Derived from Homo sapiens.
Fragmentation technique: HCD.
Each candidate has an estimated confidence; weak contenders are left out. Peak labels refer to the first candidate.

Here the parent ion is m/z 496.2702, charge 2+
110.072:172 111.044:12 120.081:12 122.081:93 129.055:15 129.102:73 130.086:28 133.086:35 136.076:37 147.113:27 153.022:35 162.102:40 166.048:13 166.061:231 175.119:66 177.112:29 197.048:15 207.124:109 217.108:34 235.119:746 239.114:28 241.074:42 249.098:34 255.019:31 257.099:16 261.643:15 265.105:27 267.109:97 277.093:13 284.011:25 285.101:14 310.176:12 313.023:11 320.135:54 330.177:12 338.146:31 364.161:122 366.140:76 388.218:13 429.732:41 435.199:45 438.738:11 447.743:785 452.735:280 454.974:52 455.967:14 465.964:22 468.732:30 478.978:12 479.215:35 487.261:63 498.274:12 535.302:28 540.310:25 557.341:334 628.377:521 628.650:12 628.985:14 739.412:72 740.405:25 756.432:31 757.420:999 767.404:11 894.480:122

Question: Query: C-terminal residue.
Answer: Arginine (R)

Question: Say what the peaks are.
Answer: {"175.119": "y1", "557.341": "y5", "628.377": "y6", "757.420": "y7", "894.480": "y8", "447.743": "y8 2+", "235.119": "b2", "364.161": "b3", "435.199": "b4", "330.177": "y3-NH3", "540.310": "y5-NH3", "739.412": "y7-H2O", "438.738": "y8-H2O 2+", "217.108": "b2-H2O", "207.124": "a2", "487.261": "precursor-H2O 2+", "239.114": "int. HQ[+0.9840]-CO", "267.109": "int. HQ[+0.9840]", "338.146": "int. HQ[+0.9840]A", "110.072": "H immonium"}

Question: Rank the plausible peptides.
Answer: PHQ[+0.9840]APLTAR, probability 0.99